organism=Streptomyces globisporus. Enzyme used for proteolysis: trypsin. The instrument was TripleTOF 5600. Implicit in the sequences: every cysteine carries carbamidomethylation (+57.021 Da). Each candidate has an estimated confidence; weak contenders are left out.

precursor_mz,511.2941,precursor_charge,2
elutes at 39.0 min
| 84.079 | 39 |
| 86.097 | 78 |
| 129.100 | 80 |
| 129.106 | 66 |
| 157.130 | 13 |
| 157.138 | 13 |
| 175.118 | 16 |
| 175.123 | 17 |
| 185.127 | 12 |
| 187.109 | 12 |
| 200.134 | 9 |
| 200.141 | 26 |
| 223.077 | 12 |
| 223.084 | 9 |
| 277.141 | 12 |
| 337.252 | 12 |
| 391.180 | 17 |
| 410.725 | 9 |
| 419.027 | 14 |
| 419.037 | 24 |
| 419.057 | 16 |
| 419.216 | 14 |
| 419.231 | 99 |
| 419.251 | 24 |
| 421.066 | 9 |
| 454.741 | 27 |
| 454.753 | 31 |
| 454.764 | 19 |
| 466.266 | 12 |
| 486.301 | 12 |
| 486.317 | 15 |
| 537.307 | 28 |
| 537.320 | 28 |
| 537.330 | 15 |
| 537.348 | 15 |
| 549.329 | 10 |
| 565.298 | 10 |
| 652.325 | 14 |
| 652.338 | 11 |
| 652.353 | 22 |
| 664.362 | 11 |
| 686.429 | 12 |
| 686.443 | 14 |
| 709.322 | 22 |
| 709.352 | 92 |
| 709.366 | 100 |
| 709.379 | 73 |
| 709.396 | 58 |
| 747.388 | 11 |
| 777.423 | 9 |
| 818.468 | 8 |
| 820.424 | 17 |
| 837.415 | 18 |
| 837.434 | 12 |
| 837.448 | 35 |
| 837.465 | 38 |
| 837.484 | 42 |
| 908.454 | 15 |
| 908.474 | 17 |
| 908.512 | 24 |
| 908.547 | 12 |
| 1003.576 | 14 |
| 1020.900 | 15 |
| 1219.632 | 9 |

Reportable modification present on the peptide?
No, none.

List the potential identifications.
IAKGDAYKR
ID confidence: 0.99

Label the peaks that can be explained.
175.118  y_1 +R
537.320  y_4 +AYK
652.338  y_5 +D
709.366  y_6 +G
837.465  y_7 +K
419.231  y_7++
908.512  y_8 +A
454.753  y_8++
185.127  b_2 +IA
820.424  y_7-NH3
410.725  y_7-NH3++
86.097  immonium L/I

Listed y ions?
y1, y4, y5, y6, y7 and y8.

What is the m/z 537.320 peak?
The annotation at m/z 537.320 is y_4, which stands for the last 4 residues (AYKR), charge 1+.